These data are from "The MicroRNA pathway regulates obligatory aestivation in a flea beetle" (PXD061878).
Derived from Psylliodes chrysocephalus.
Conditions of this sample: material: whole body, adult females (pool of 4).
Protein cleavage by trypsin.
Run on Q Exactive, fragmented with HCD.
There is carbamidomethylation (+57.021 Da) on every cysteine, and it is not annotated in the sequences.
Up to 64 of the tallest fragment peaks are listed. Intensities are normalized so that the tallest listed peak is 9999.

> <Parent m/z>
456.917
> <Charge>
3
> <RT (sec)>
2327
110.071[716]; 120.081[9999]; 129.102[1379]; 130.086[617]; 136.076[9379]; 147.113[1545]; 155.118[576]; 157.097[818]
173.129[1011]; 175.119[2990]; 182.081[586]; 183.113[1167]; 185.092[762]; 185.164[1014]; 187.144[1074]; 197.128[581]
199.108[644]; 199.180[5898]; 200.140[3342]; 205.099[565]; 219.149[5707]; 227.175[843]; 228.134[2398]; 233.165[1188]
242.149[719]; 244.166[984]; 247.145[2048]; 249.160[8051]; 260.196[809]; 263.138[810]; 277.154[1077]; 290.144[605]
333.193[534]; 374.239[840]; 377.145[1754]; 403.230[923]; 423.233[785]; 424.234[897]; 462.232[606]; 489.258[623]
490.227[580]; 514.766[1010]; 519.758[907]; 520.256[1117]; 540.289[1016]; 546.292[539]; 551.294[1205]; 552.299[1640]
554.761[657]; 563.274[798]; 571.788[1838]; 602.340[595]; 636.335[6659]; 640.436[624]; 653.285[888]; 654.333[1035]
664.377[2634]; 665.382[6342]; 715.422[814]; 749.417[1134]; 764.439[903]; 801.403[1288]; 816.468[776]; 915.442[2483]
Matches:
- LINLNFNHIDR, 0.99
Elemental formula: C61H97N19O17
Share of listed intensity explained: 28%
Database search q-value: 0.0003
Taxon: Psylliodes chrysocephalus
Observed mass: 1367.729 Da
Order taken from the database: none
Interpreted peaks: immonium F (120.081), a2 (199.180), y1 (175.119), y7 (915.442), y9(2+) (571.788), y6 (801.403), y5 (654.333), y4 (540.289), y8(2+) (514.766), y3 (403.230), b2 (227.175), b6 (715.422), y9-NH3(2+) (563.274), immonium H (110.071), y2 (290.144)